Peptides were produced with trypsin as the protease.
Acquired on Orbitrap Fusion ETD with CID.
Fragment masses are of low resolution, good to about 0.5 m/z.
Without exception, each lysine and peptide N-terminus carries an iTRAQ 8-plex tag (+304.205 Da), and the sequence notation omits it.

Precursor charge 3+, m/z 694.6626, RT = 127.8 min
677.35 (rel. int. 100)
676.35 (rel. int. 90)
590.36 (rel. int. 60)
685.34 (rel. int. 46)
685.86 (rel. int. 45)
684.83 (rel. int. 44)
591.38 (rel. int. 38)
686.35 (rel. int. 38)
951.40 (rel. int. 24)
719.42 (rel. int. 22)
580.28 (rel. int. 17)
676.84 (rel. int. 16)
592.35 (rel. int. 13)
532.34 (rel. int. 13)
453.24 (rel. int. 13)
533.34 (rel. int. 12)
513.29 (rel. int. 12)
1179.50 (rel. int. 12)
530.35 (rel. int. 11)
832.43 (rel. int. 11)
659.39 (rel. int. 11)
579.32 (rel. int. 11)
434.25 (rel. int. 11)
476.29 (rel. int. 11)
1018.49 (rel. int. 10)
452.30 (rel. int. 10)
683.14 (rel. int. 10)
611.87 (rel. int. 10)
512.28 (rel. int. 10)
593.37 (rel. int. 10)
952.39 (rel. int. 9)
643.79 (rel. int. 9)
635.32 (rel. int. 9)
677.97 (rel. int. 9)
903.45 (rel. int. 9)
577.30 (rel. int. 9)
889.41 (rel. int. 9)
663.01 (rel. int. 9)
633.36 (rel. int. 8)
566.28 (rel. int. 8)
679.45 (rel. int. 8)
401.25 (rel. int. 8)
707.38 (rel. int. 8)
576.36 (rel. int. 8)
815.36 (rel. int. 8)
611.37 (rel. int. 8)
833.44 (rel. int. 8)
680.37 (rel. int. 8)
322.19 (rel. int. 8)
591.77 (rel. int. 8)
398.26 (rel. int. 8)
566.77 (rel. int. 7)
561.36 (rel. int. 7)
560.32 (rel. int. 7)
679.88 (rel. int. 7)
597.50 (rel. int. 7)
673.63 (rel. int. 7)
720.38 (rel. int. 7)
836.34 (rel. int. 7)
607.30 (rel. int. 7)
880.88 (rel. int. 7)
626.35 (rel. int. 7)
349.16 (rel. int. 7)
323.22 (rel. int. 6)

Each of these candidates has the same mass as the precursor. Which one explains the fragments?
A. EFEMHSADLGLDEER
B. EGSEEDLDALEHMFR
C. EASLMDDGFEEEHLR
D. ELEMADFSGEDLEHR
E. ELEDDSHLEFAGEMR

The answer is B, EGSEEDLDALEHMFR. Number of matched b and y ions: 5 for A, 16 for B, 6 for C, 2 for D and 6 for E.

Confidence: almost certain
What each peak is:
* 322.19 = y2
* 453.24 = y3
* 719.42 = y5
* 832.43 = y6
* 903.45 = y7
* 452.30 = y7^2
* 1018.49 = y8
* 566.28 = y9^2
* 434.25 = b1
* 707.38 = b4
* 836.34 = b5
* 951.40 = b6
* 1179.50 = b8
* 880.88 = b13^2
* 560.32 = b3-18
* 590.36 = y4 or b8^2
* 679.45 = y11-18^2 or a4
* 720.38 = y5 M+1
* 833.44 = y6 M+1
* 952.39 = b6 M+1